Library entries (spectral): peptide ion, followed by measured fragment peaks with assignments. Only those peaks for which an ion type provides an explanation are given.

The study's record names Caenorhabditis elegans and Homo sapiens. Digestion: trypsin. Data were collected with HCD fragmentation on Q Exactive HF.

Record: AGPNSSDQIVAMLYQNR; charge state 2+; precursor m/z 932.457
136.076 49 imm. Y,
175.119 27 y1,
226.119 12 b3,
269.125 13 internal-GPN,
299.136 13 internal-PNS,
417.220 12 y3,
501.192 13 internal-PNSSD,
580.285 36 y4,
611.249 31 b7-18,
629.258 11 b7,
693.369 23 y5,
824.412 40 y6,
895.451 62 y7,
994.516 100 y8,
1107.597 47 y9,
1235.656 35 y10,
1350.683 28 y11,
1437.700 38 y12,
1524.736 23 y13
Est. probability: 99%

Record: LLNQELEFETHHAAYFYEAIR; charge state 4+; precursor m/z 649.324
185.129 8 internal-AI,
199.181 100 a2,
209.104 11 internal-HA,
215.139 12 internal-EL-28,
227.176 32 b2,
228.135 9 internal-LN,
239.114 12 internal-TH,
243.109 35 internal-NQ,
243.135 14 internal-EL,
249.123 8 internal-EF-28,
265.118 10 internal-YE-28,
271.178 10 y2-17,
275.124 8 internal-HH,
277.119 8 internal-EF,
288.204 12 y2,
293.114 8 internal-YE,
326.175 7 y5^2+,
341.219 10 b3,
342.214 7 y3-17,
359.240 60 y3,
364.151 9 internal-YEA,
372.150 30 internal-NQE,
470.273 11 y4-18,
485.237 12 internal-LNQE,
488.284 79 y4,
581.291 8 b5-17,
598.319 11 b5,
620.810 17 y10^2+,
651.348 84 y5,
689.338 12 y11^2+,
739.862 15 y12^2+,
746.358 10 b12^2+,
798.414 43 y6,
804.386 13 y13^2+,
817.403 8 b14^2+,
877.917 31 y14^2+,
933.434 10 y15-18^2+,
942.441 15 y15^2+,
961.476 24 y7,
998.987 17 y16^2+,
1032.510 31 y8,
1054.488 7 y17-18^2+,
1063.503 14 y17^2+,
1103.549 54 y9,
1240.616 37 y10
Est. probability: 99%

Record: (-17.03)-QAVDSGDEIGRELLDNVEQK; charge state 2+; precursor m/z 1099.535
186.124 8 internal-NV-28,
201.123 8 internal-LD-28,
203.066 8 internal-DS,
214.119 10 internal-NV,
215.103 8 internal-VD,
229.119 12 internal-LD,
230.077 15 internal-DN,
240.099 11 internal-EQ-18,
254.150 12 a3,
257.161 66 y2-18,
258.110 11 internal-EQ,
258.144 100 y2-17,
260.086 5 internal-DSG,
275.172 72 y2,
282.145 19 b3,
284.124 8 internal-VDS-18,
302.135 5 internal-VDS,
329.145 12 internal-DNV,
343.162 16 internal-LDN,
369.177 32 a4,
375.115 16 internal-DSGD,
386.204 79 y3-18,
389.131 8 internal-SGDE,
397.171 24 b4,
404.214 44 y3,
466.190 5 b5-18,
484.204 27 b5,
503.283 21 y4,
523.214 10 b6-18,
600.302 11 y5-17,
617.327 57 y5,
620.776 6 b12^2+,
638.241 5 b7-18,
656.254 15 b7,
707.388 11 y12^2+,
715.329 6 y6-17,
732.352 26 y6,
763.402 7 y13-17^2+,
767.284 5 b8-18,
771.911 32 y13^2+,
785.297 16 b8,
845.440 14 y7,
892.942 8 y16-17^2+,
897.933 11 b17^2+,
901.451 51 y16^2+,
958.522 7 y8,
958.964 9 y17^2+,
1087.574 6 y9,
1090.531 14 prec-18^2+,
1091.022 34 prec-17^2+,
1111.493 14 b11,
1212.554 8 a12,
1240.546 28 b12,
1283.654 12 y11-17,
1325.631 15 a13,
1353.630 40 b13,
1413.778 8 y12,
1438.717 17 a14,
1466.715 37 b14,
1542.811 5 y13,
1581.742 93 b15,
1678.769 5 b16-17,
1695.785 46 b16,
1766.862 35 a17,
1794.861 33 b17,
1923.904 73 b18,
2023.957 5 a19,
2051.943 18 b19,
2069.985 7 y19-17
Est. probability: 99%

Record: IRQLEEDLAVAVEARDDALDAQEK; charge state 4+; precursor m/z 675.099
258.145 21 y2-18,
276.156 20 y2,
387.188 10 y3-17,
442.728 21 b7^2+,
475.251 33 y4,
499.269 12 b8^2+,
511.336 11 b4,
534.787 7 b9^2+,
590.276 12 y5,
616.303 17 y11^2+,
640.378 23 b5,
680.823 22 y12^2+,
730.357 43 y13^2+,
765.874 82 y14^2+,
769.416 9 b6,
774.395 7 y7,
815.409 38 y15^2+,
850.928 24 y16^2+,
884.449 100 b7,
997.539 26 b8,
1040.573 14 a9,
1068.569 49 b9
Est. probability: 99%